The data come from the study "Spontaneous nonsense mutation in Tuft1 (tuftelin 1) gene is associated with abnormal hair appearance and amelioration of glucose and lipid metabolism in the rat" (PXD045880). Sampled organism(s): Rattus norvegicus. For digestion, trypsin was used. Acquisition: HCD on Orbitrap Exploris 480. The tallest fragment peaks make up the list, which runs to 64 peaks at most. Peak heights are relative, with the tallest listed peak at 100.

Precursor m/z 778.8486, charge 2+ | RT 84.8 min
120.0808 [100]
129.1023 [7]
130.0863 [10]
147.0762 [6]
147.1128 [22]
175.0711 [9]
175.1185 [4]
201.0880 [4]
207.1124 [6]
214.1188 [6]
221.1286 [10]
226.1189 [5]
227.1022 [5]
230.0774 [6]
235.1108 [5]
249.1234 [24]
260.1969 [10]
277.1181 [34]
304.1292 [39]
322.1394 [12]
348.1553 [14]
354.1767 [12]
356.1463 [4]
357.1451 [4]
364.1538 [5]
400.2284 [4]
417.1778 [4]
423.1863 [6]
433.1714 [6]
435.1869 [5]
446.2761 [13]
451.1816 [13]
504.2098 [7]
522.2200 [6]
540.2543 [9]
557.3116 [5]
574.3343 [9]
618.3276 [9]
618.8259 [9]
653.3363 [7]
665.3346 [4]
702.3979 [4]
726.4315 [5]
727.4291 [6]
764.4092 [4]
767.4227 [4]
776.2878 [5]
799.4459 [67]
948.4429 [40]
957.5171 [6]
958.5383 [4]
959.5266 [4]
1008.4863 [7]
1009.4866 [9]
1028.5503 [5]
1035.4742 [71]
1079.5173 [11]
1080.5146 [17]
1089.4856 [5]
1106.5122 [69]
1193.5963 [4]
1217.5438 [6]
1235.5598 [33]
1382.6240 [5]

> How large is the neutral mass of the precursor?
The neutral mass is 1555.683 Da, from (m/z − 1.00728) × 2.

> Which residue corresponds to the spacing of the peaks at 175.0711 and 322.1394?
The spacing of 147.0683 matches phenylalanine (F), whose residue mass is 147.0684.

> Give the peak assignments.
120.0808: imm(F)
129.1023: y1-H2O
130.0863: y1-NH3
147.0762: a2
147.1128: y1
175.0711: b2
201.0880: int. EA
226.1189: int. PQ
249.1234: int. FE-CO
260.1969: y2
277.1181: int. FE
304.1292: b3-H2O
322.1394: b3
348.1553: int. FEA
354.1767: int. PQQ
400.2284: y6^2
423.1863: a4
433.1714: b4-H2O
435.1869: int. SFEA
446.2761: y3
451.1816: b4
504.2098: b5-H2O
522.2200: b5
540.2543: int. PQQW
557.3116: y4-NH3
574.3343: y4
653.3363: int. PQQWI
702.3979: y5
799.4459: y6
948.4429: y7
1035.4742: y8
1089.4856: y9-NH3
1106.5122: y9
1217.5438: y10-H2O
1235.5598: y10
1382.6240: y11

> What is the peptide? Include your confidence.
- SSFEASC[Methylthio]PQQWIK, probability 99%